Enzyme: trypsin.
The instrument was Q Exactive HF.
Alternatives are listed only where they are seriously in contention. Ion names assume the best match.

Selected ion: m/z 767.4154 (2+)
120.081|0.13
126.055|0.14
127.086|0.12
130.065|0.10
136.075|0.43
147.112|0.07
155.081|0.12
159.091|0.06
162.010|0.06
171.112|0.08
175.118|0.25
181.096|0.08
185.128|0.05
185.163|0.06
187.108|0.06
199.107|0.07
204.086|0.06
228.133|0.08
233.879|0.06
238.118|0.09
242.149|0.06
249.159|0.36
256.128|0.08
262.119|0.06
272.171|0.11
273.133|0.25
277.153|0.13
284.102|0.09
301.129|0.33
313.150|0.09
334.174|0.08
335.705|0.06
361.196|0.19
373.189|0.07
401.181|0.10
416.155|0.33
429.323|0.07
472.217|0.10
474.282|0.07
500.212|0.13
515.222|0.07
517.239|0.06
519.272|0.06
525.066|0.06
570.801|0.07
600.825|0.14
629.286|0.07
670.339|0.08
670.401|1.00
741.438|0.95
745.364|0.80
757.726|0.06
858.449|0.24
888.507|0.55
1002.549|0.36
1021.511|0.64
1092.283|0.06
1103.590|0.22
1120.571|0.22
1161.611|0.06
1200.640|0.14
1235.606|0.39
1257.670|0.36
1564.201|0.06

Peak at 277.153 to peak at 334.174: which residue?
Difference 57.021, in line with glycine (G) (residue mass 57.021).

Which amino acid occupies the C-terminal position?
Arginine, R.

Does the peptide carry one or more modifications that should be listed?
No, there is none to report.

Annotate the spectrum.
ion	m/z
y1 +R	175.118
y2 +W	361.196
y3 +I	474.282
y5 +PV	670.401
y6 +A	741.438
y7 +F	888.507
y8 +N	1002.549
y9 +T	1103.590
y10 +P	1200.640
y10 2+	600.825
y11 +G	1257.670
b2 +LY	277.153
b3 +G	334.174
b6-NH3	629.286
a2	249.159
internal-GP-CO	127.086
internal-GP	155.081
internal-PT-CO	171.112
internal-PT-H2O	181.096
internal-PT	199.107
internal-GPT-H2O	238.118
internal-GPT	256.128
internal-NF	262.119
internal-PTN	313.150
imm(F)	120.081
imm(Y)	136.075
imm(W)	159.091

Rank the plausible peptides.
LYGPTNFAPVIWR 99%
Apparently also in the isolation window: NWDVYLPELAC(+57.02)R, 2+, precursor 768.37. Ions: b2 301.129, b3 416.155, b4 515.222, y4 519.272, y6 745.364, y7 858.449, y8 1021.511, y9 1120.571, y10 1235.606